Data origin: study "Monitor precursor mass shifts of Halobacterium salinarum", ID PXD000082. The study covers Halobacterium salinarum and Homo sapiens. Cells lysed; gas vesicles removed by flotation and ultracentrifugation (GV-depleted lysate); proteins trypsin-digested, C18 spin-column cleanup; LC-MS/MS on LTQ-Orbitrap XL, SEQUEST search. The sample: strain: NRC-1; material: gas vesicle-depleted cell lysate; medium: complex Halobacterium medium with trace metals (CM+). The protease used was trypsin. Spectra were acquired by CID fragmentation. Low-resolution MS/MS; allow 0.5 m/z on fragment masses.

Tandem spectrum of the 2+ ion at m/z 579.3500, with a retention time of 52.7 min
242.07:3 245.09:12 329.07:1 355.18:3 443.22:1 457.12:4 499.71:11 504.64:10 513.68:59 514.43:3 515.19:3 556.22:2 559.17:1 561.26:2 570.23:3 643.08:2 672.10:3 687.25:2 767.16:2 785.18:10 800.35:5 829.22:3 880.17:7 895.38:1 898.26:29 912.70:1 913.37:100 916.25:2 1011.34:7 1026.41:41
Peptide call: KLSWGDLIIL
Match confidence: 0.99
Formula: C56H92N12O14; Theoretical neutral mass: 1156.6856 Da; Backbone bonds with an ion: 7 of 9; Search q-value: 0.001; Source protein: Catalase-peroxidase (katG, O73955); Position in protein: 133-142; Protein's organism: Halobacterium salinarum; Peptide ends: one end was not made by the enzyme; Order taken from the database: K1-L2, G5-D6
Assignments: 242.07 -> b2, 245.09 -> y2, 329.07 -> b3, 457.12 -> b8^2, 504.64 -> b9-H2O^2, 513.68 -> b9^2, 515.19 -> b4, 570.23 -> parent-H2O^2, 687.25 -> b6, 800.35 -> b7, 829.22 -> y7, 895.38 -> b8-H2O, 898.26 -> y8-H2O, 913.37 -> b8, 1011.34 -> y9-H2O, 1026.41 -> b9